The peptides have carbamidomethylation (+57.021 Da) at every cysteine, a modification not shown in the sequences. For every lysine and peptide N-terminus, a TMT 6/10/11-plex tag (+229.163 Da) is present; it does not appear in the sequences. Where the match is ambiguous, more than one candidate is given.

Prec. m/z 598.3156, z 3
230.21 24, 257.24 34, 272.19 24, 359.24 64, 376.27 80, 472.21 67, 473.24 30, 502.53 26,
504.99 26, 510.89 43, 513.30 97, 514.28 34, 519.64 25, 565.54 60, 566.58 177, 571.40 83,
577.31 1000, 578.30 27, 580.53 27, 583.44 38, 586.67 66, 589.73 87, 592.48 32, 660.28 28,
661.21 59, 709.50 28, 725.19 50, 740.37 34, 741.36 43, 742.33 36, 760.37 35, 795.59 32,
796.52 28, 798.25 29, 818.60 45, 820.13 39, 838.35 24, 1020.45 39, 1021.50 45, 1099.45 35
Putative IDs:
1. LDSNTMELM(ox)HK | 70%
Annotated peaks: y2 at 513.30 | y1 at 376.27 | y1-NH3 at 359.24 | b7^2 at 510.89 | b7 at 1020.45 | b5 at 760.37 | y2+i at 514.28 | y2^2 at 257.24 | precursor-H2O^3 at 592.48 | b10^2 at 709.50 | y3 at 660.28

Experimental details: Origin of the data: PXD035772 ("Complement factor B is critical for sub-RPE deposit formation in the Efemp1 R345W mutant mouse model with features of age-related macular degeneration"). Sample origin: Mus musculus. Proteins were proteolysed with trypsin. Fragmentation: CID; instrument: Orbitrap Fusion Lumos. Low-resolution MS/MS; allow 0.5 m/z on fragment masses.